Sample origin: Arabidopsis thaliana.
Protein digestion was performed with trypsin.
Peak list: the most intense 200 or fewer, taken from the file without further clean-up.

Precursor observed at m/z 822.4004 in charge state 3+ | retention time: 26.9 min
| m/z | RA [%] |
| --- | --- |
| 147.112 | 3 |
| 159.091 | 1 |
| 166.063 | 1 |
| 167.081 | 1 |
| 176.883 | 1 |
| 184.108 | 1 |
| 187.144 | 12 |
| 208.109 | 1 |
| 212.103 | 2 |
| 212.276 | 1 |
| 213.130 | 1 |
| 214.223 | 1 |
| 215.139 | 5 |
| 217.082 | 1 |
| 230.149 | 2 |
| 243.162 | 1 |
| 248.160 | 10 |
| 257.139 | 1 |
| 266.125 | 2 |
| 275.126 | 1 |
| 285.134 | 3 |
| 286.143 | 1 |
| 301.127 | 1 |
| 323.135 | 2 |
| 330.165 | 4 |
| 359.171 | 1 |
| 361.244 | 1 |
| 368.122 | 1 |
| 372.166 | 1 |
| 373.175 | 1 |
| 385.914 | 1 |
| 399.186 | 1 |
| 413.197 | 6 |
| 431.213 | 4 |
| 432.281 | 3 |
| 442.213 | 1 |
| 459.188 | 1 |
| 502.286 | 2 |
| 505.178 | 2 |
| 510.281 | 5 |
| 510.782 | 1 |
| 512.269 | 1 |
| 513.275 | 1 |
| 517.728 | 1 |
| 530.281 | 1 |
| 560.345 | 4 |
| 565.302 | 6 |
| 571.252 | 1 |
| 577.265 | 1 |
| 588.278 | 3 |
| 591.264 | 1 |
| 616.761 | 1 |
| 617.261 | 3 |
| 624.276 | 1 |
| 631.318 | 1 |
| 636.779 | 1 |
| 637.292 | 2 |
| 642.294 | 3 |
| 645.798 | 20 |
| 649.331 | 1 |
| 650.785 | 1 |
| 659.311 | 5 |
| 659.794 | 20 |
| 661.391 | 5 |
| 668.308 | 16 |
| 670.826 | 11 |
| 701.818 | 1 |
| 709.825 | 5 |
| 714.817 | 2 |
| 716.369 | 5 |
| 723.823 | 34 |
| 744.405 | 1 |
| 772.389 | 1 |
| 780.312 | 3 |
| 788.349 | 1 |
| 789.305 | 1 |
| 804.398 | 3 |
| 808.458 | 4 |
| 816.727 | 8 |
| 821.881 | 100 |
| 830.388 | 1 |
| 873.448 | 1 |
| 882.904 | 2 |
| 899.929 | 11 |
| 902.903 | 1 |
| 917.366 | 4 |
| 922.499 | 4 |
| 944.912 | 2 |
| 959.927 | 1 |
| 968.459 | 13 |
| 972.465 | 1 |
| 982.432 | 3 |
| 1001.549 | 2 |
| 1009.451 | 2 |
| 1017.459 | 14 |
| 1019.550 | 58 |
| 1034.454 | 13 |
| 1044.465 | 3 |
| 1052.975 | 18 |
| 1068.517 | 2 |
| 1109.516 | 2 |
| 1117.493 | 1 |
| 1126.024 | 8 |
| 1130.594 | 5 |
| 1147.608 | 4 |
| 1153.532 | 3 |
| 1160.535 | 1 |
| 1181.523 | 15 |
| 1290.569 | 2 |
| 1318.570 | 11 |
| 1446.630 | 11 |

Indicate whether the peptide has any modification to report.
No, none to report.

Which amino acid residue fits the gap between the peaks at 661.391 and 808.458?
Measured gap 147.067 versus residue mass 147.068: a match to phenylalanine (F).

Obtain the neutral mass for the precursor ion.
Neutral mass: 2464.179 Da; formula: (m/z − 1.00728) × 3.

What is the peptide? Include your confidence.
TLDTVHHDDFHQPNFTGAAITK
Confidence: almost certain, 99%

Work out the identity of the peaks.
147.11 is y(1), 248.16 is y(2), 361.24 is y(3), 432.28 is y(4), 560.35 is y(6), 661.39 is y(7), 808.46 is y(8), 922.50 is y(9), 1019.55 is y(10), 510.28 is y(10)²⁺, 1147.61 is y(11), 716.37 is y(13)²⁺, 899.93 is y(16)²⁺, 968.46 is y(17)²⁺, 1068.52 is y(19)²⁺, 1126.02 is y(20)²⁺, 215.14 is b(2), 330.17 is b(3), 431.21 is b(4), 530.28 is b(5), 804.40 is b(7), 1034.45 is b(9), 517.73 is b(9)²⁺, 1181.52 is b(10), 591.26 is b(10)²⁺, 1318.57 is b(11), 659.79 is b(11)²⁺, 1446.63 is b(12), 723.82 is b(12)²⁺, 902.90 is b(15)²⁺, 1017.46 is b(18)²⁺, 1052.98 is b(19)²⁺, 1109.52 is b(20)²⁺, 230.15 is y(2)-H2O, 1001.55 is y(10)-H2O, 565.30 is y(11)-H2O²⁺, 512.27 is b(5)-H2O, 649.33 is b(6)-H2O, 650.79 is b(11)-H2O²⁺, 714.82 is b(12)-H2O²⁺, 944.91 is b(16)-NH3²⁺, 1044.47 is b(19)-NH3²⁺, 187.14 is a(2), 502.29 is a(5), 1153.53 is a(10), 816.73 is p-NH3³⁺, 184.11 is int PN-CO, 212.10 is int PN, 217.08 is int DT, 257.14 is int FH-CO, 266.13 is int HQ, 275.13 is int HH, 285.13 is int FH, 359.17 is int PNF, 368.12 is int HDD, 505.18 is int HHDD, 588.28 is int PNFTGA, 510.78 is y(10)²⁺+i, 513.28 is b(5)-H2O+i

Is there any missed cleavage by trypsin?
None present.

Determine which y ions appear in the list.
y1, y2, y3, y4, y6, y7, y8, y9, y10, y11, y13, y16, y17, y19 and y20.